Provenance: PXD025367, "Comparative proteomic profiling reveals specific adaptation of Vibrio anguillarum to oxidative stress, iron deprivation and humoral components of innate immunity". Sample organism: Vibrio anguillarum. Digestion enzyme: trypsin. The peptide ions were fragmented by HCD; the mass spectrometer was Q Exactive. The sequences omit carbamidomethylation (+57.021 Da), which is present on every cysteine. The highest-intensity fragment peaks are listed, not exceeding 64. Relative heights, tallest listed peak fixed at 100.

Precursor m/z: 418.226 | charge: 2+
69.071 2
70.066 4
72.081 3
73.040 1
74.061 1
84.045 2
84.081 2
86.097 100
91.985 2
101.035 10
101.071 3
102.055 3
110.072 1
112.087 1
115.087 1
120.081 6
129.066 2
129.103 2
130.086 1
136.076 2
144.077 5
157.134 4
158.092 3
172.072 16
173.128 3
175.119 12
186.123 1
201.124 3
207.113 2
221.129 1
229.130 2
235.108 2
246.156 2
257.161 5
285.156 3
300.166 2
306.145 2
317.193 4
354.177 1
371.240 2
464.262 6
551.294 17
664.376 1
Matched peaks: 175.119 y1+ +R, 246.156 y2+ +A, 317.193 y3+ +A, 464.262 y4+ +F, 551.294 y5+ +S, 664.376 y6+ +I, 101.035 b1+ +[Carbamyl]-G, 172.072 b2+ +A, 285.156 b3+ +I, 158.092 y1-NH3+, 229.130 y2-NH3+, 300.166 y3-NH3+, 354.177 b4-H2O+, 73.040 a1+, 144.077 a2+, 257.161 a3+, 173.128 int(IS-CO), 201.124 int(IS), 207.113 int(SF-CO), 235.108 int(SF), 306.145 int(SFA), 86.097 imm. L/I, 112.087 imm. R-NH3, 120.081 imm. F
Candidates:
1. [Carbamyl]-GAISFAAR, probable, 85%
Modified residues: carbamylation on the N-terminus; Chemical formula: C36H58N12O11; Calculated monoisotopic mass: 834.4348 Da; Intensity explained: 84%; Bond coverage: 7 of 7; Organism: Vibrio anguillarum; Observed mass: 834.437 Da